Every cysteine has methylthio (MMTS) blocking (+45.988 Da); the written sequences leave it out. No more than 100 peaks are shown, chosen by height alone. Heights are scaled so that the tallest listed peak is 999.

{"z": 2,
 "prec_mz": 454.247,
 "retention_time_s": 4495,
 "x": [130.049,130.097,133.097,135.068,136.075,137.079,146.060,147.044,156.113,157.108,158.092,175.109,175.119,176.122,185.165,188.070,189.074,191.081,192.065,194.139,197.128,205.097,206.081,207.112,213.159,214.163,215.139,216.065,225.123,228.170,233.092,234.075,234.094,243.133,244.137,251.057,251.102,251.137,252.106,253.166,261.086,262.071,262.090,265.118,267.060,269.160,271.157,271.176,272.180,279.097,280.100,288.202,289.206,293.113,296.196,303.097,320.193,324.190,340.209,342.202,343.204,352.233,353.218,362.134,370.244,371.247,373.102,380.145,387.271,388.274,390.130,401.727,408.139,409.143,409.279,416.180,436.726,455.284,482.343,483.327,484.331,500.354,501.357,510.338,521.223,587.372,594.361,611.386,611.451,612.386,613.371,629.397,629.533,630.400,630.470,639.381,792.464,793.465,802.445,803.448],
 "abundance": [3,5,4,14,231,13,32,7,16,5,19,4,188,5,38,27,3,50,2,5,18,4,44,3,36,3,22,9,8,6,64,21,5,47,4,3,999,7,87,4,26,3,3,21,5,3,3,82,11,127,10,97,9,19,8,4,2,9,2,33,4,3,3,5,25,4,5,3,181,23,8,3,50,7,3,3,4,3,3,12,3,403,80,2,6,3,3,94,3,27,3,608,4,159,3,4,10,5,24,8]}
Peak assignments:
mz,ion
136.075,Y immonium
137.079,Y immonium 13C
157.108,y1-H2O
158.092,y1-NH3
175.119,y1
176.122,y1 13C
185.165,LV-CO internal
213.159,LV internal
214.163,LV internal 13C
215.139,EL-CO internal
225.123,EL-H2O internal
243.133,EL internal
244.137,EL internal 13C
251.102,a2
252.106,a2 13C
261.086,b2-H2O
262.090,b2-H2O 13C
265.118,YE-CO internal
271.176,y2-NH3
272.180,y2-NH3 13C
279.097,b2
280.100,b2 13C
288.202,y2
289.206,y2 13C
293.113,YE internal
324.190,ELV-H2O internal
342.202,ELV internal
343.204,ELV internal 13C
370.244,y3-NH3
371.247,y3-NH3 13C
380.145,a3
387.271,y3
388.274,y3 13C
390.130,b3-H2O
408.139,b3
409.143,b3 13C
455.284,ELVI internal
482.343,y4-H2O
483.327,y4-NH3
484.331,y4-NH3 13C
500.354,y4
501.357,y4 13C
521.223,b4
611.386,y5-H2O
612.386,y5-H2O 13C
629.397,y5
630.400,y5 13C
792.464,y6
793.465,y6 13C
Possible sequences:
* DYELVIR, probability 0.99
Mods: none | Chemical formula: C41H66N10O13 | Monoisotopic mass: 906.4811 Da | Share of listed intensity explained: 89% | Cleavages seen: 6 of 6 | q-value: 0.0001 | Neutral mass: 906.479 Da

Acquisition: The origin of the sample is Marchantia polymorpha. Digestion of the proteins employed trypsin. How were the spectra acquired? On Orbitrap Exploris 480, using HCD.